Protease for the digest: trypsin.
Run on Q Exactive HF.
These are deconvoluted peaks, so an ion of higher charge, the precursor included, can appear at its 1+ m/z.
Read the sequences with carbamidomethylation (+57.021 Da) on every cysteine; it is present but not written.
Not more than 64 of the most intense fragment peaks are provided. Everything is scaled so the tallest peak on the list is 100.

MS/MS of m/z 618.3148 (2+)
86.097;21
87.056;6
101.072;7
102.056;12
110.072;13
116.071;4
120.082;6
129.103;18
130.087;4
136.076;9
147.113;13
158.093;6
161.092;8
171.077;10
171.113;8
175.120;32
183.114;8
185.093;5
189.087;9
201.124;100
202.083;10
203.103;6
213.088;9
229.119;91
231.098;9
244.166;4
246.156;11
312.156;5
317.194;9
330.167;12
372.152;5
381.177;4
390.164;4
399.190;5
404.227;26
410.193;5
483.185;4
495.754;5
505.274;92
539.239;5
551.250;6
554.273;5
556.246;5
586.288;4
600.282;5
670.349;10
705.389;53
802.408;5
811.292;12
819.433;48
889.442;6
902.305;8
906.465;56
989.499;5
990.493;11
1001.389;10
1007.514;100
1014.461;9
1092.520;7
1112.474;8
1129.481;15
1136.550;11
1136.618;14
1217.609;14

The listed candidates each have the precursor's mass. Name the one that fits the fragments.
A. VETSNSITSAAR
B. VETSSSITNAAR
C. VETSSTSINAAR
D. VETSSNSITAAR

Choice A (VETSNSITSAAR).

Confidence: very strong
Labelled peaks: 86.097 imm L/I, 87.056 imm N, 102.056 imm E, 158.093 y1-NH3, 161.092 int TS-CO, 171.077 int TS-H2O, 175.120 y1, 189.087 int TS, 201.124 a2, 202.083 int SN, 203.103 int ET-CO, 213.088 int ET-H2O, 229.119 b2, 231.098 int ET, 246.156 y2, 312.156 b3-H2O, 317.194 y3, 330.167 b3, 390.164 int TSNS, 399.190 b4-H2O, 404.227 y4, 505.274 y5, 705.389 y7, 802.408 y8-NH3, 819.433 y8, 889.442 y9-NH3, 906.465 y9, 989.499 y10-H2O, 1007.514 y10, 1136.550 y11